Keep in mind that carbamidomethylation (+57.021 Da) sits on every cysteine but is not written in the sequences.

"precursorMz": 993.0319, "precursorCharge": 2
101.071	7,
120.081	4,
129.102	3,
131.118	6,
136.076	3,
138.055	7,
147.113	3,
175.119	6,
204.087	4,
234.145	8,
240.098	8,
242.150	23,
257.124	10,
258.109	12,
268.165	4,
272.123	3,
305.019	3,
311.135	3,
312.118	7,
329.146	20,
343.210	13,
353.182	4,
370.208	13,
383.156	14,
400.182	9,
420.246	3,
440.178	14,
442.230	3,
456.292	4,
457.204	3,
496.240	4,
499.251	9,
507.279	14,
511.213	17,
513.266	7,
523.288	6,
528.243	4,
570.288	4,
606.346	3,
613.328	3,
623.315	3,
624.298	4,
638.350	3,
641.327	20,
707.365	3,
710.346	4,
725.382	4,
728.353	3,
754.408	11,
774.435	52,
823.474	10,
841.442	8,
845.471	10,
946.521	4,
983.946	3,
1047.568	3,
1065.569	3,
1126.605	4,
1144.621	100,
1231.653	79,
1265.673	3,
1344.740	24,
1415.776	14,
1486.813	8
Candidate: LQQQ[+0.9840]AALSPTTAPAVSSVSK
Confidence: very high, 98%
Mods: deamidation on Q4 | Calculated mass: 1984.0477 Da | Cleavages seen: 16 of 19 | Protein match: Transcriptional repressor p66-beta (GATAD2B, Q8WXI9) | Protein positions: 479-498 | Order not shown by the fragments: L1-Q2, P13-A14, S17-V18
Marked peaks: 1144.621 -> y12; 1231.653 -> y13; 774.435 -> y8; 1344.740 -> y14; 242.150 -> b2; 641.327 -> b6; 329.146 -> int(QQ[+0.9840]A); 507.279 -> y5; 1415.776 -> y15; 370.208 -> b3; 258.109 -> int(QQ[+0.9840]); 754.408 -> b7; 257.124 -> int(QQ); 845.471 -> y9; 400.182 -> int(QQ[+0.9840]AA); 499.251 -> b4; 234.145 -> y2; 841.442 -> b8; 1486.813 -> y16; 101.071 -> immonium Q; 946.521 -> y10; 1126.605 -> y12-18; 570.288 -> b5; 268.165 -> int(PAV); 353.182 -> b3-17; 624.298 -> b6-17; 606.346 -> y6; 457.204 -> int(QQQ[+0.9840]A); 1047.568 -> y11; 613.328 -> a6; 623.315 -> b6-18; 442.230 -> int(PAVSS); 129.102 -> y1-18; 272.123 -> int(Q[+0.9840]AA); 147.113 -> y1; 420.246 -> y4

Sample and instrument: Material from Homo sapiens was analysed. The sample: material: kidney tissue; method: LC-MS/MS, Q Exactive HF. The proteins underwent trypsin digestion. The fragmentation method was HCD.